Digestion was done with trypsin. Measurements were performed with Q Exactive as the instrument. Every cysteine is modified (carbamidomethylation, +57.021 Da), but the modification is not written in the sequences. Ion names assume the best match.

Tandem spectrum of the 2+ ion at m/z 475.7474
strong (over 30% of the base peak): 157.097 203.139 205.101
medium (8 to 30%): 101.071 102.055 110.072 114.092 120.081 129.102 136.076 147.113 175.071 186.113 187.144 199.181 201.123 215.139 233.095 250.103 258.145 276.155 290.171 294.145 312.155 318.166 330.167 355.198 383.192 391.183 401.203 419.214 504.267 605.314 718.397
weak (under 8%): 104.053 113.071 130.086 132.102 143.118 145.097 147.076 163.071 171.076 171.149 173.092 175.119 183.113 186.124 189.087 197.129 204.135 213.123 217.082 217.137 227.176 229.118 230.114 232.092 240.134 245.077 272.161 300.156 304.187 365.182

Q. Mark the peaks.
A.
- 102.06: imm(E)
- 104.05: imm(M)
- 129.10: y1-H2O
- 130.09: y1-NH3
- 147.11: y1
- 205.10: a2
- 233.10: b2
- 258.15: y2-H2O
- 276.16: y2
- 312.16: internal TLD-H2O
- 330.17: internal TLD
- 391.18: y3
- 504.27: y4
- 605.31: y5
- 718.40: y6

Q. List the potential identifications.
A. TMITLDEK
ID confidence: 99%
Other contenders: nothing close